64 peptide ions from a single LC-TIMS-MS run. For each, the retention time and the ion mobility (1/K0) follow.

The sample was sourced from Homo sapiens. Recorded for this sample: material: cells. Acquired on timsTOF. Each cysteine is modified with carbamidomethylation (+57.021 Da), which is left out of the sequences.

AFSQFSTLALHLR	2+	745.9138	63.0	1.083
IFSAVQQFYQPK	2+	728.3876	55.3	1.025
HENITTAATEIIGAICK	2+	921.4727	70.2	1.132
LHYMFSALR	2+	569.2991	44.2	0.917
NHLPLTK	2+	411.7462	12.2	0.770
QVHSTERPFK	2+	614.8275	7.5	0.935
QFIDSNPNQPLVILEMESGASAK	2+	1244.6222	79.6	1.326
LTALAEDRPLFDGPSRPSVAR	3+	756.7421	43.9	0.967
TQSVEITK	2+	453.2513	12.0	0.807
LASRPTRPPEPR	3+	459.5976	8.2	0.855
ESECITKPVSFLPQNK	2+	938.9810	44.3	1.142
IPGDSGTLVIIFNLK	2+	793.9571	84.1	1.072
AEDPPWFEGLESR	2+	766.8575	65.7	1.004
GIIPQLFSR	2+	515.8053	67.5	0.858
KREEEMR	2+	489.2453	2.7	0.834
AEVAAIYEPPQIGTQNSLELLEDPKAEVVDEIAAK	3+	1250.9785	80.7	1.226
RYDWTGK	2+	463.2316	13.3	0.832
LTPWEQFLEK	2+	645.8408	74.2	0.946
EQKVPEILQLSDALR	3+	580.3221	66.5	0.824
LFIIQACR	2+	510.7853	48.1	0.857
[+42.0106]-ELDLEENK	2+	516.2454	9.5	0.857
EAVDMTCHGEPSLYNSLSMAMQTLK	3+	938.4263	80.9	1.024
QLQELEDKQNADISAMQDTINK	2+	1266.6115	44.1	1.339
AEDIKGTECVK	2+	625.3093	8.9	0.957
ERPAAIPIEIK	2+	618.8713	39.3	0.948
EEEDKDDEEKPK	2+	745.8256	6.2	0.993
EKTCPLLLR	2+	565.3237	28.6	0.900
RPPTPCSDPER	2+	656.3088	7.9	0.954
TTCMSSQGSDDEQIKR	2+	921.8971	9.2	1.121
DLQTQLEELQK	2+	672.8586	55.2	0.982
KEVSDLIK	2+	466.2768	18.3	0.825
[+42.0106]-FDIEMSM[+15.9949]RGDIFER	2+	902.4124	72.3	1.109
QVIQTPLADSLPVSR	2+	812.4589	58.3	1.079
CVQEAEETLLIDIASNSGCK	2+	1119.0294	74.7	1.236
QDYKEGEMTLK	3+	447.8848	18.6	0.780
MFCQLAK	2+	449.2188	25.6	0.834
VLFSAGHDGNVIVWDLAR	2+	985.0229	72.5	1.242
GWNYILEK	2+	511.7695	49.5	0.862
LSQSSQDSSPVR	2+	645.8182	9.4	0.939
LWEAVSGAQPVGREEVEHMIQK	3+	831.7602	51.8	1.073
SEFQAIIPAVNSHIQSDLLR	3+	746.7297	73.5	0.914
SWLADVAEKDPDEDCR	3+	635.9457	43.8	0.850
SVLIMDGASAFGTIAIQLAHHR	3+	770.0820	81.9	1.001
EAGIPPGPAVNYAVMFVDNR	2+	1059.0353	80.2	1.209
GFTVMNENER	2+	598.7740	27.6	0.918
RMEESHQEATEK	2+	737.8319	6.4	0.985
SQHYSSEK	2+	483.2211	2.6	0.810
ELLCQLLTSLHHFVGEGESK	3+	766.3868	83.6	0.957
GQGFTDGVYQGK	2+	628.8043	24.9	0.941
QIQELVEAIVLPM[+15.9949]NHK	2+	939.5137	71.2	1.207
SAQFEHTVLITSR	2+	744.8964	33.6	1.043
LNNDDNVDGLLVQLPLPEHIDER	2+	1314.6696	79.3	1.351
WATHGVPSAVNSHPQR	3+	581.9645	17.3	0.900
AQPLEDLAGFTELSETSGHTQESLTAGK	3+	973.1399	69.1	1.034
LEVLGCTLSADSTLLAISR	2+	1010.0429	81.4	1.217
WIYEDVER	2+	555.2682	40.7	0.896
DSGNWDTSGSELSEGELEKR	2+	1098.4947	38.0	1.212
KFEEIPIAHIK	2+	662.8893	35.8	0.974
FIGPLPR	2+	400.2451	39.3	0.780
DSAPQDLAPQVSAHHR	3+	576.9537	19.6	0.802
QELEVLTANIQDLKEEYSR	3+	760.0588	69.4	0.950
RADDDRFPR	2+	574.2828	8.6	0.893
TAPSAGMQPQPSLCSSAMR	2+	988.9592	35.4	1.149
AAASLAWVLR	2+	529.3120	63.9	0.861